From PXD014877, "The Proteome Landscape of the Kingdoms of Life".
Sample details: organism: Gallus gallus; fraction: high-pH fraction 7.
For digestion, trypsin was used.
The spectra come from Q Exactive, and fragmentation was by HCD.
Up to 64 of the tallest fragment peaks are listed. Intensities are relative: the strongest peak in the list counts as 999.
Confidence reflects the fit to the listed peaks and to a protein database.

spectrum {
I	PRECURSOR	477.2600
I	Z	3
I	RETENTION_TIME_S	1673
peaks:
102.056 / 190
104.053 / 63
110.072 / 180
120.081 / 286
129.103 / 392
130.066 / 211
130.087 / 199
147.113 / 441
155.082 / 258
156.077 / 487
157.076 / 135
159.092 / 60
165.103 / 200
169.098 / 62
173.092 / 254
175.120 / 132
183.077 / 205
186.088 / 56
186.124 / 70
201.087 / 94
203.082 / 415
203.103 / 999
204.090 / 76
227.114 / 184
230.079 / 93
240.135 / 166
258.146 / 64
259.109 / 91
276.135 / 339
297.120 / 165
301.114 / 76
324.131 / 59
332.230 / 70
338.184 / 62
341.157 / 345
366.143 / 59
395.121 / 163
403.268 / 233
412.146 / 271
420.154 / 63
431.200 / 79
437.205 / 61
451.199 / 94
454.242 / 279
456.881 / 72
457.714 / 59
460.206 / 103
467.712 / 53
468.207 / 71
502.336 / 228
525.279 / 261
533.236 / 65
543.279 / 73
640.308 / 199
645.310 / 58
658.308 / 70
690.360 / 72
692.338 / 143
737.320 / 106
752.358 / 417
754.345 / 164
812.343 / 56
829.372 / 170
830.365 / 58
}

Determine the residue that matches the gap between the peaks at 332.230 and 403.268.
It works out to 71.038, which fits alanine (A) (residue mass 71.037).

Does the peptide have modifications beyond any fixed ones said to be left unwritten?
Yes. Modification list: carbamidomethylation on K12.

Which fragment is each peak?
mz,ion
102.056,Imm-E
129.103,y_1-H2O
130.087,y_1-NH3
147.113,y_1
169.098,b_2-NH3
186.124,b_2
332.230,y_2
403.268,y_3
502.336,y_4
543.279,b_5
658.308,b_6
812.343,b_8-NH3
829.372,b_8

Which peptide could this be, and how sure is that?
KGEEVDGNVVAK[+57.0215]K
Estimated probability: 0.90